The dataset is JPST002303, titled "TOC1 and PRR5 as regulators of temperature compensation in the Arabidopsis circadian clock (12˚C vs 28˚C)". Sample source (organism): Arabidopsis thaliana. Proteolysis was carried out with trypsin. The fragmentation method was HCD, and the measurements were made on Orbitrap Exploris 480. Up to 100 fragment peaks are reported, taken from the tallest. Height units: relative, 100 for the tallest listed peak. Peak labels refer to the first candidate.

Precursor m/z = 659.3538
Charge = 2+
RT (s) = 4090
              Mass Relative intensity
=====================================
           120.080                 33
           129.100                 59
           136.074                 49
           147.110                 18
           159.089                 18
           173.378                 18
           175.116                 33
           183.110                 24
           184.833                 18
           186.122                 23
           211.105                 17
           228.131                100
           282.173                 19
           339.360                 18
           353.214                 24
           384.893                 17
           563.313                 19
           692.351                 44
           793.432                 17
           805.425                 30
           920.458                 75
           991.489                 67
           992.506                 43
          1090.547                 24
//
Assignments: [(175.116, "y1"), (563.313, "y5"), (692.351, "y6"), (805.425, "y7"), (920.458, "y8"), (991.489, "y9"), (1090.547, "y10"), (228.131, "b2"), (211.105, "b2-NH3")]
Peptide call: LNVADIESTISR
Assignment confidence: 0.99
Competing matches: none
Elemental formula: C55H96N16O21 | Mass error: -0.4 ppm | Intensity explained: 51% | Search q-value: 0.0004 | From protein: DNAJ heat shock N-terminal domain-containing protein (At1g21080, F4HWD5) | Protein positions: 269-280 | Observed mass: 1316.693 Da | Stretches of unproven order: L1-N2, S8-S11